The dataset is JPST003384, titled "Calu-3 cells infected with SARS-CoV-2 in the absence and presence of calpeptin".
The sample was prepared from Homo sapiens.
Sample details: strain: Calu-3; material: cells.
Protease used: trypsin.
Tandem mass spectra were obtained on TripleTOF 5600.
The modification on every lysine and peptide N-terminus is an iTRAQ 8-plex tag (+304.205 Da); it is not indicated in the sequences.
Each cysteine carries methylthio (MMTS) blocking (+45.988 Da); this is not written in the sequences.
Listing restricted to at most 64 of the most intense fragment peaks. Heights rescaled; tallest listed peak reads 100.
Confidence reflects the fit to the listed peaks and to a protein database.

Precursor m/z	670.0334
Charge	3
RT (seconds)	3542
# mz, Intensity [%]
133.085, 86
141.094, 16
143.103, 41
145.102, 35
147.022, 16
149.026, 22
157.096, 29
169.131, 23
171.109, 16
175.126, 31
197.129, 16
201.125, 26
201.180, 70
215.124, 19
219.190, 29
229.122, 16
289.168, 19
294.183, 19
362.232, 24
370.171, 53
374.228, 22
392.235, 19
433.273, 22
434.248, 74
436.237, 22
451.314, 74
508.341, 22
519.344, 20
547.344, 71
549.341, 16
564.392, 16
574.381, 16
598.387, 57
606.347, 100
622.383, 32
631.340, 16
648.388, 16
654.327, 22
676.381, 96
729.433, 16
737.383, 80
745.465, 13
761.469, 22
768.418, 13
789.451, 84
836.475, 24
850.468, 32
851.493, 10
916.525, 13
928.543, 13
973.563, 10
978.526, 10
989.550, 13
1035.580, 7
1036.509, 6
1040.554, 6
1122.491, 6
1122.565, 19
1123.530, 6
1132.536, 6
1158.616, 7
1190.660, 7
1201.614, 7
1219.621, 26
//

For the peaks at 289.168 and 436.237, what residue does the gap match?
Gap: 147.069 | Match: phenylalanine (F) | Residue mass: 147.068

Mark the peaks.
ion	m/z
y2	289.168
y3	436.237
y5	606.347
y6	737.383
y7	850.468
y8	978.526
y10	1122.565
y11	1219.621
b1	434.248
b2	547.344
b3	676.381
b4	789.451
b6	973.563
b8	1158.616
y11-H2O	1201.614
a2	519.344
a3	648.388

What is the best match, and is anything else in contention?
1. EIELPSGQLMGLFNR: 0.99

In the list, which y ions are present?
y2, y3, y5, y6, y7, y8, y10 and y11.

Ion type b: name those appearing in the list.
b1, b2, b3, b4, b6 and b8.

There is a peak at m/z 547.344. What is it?
What appears at m/z 547.344 is b2, namely the first 2 residues (EI), charge 1+.

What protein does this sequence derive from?
RNA cytidine acetyltransferase (NAT10, Q9H0A0), residues 883 to 897.